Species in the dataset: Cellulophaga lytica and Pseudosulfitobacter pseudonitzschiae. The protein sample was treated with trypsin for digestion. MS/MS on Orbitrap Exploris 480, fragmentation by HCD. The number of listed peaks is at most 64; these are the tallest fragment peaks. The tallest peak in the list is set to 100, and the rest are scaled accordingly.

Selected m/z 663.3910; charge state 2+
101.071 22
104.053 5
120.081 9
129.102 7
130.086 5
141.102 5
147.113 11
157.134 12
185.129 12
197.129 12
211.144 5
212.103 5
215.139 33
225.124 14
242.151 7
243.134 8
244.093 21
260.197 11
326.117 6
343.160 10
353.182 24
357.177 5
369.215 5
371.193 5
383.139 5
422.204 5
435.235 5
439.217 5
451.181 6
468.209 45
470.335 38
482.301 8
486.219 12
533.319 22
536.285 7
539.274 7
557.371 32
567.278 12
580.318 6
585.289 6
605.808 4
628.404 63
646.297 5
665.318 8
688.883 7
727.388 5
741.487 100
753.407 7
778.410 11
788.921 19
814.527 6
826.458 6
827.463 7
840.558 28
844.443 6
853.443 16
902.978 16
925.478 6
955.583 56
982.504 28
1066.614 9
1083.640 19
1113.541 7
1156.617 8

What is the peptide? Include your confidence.
ELQDVLASPIIK
Certainty: confident

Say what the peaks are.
[(101.071, "imm. Q"), (129.102, "y1-H2O"), (130.086, "y1-NH3"), (147.113, "y1"), (157.134, "int. LA-CO"), (185.129, "int. LA"), (211.144, "int. PI"), (215.139, "a2"), (225.124, "b2-H2O"), (242.151, "int. LQ"), (243.134, "b2"), (244.093, "int. QD"), (260.197, "y2"), (343.160, "int. QDV"), (353.182, "b3-H2O"), (357.177, "int. LQD"), (369.215, "int. LASP"), (371.193, "b3"), (468.209, "b4-H2O"), (470.335, "y4"), (486.219, "b4"), (533.319, "y10-H2O++"), (557.371, "y5"), (567.278, "b5-H2O"), (585.289, "b5"), (628.404, "y6"), (741.487, "y7"), (840.558, "y8"), (955.583, "y9"), (1066.614, "y10-NH3"), (1083.640, "y10")]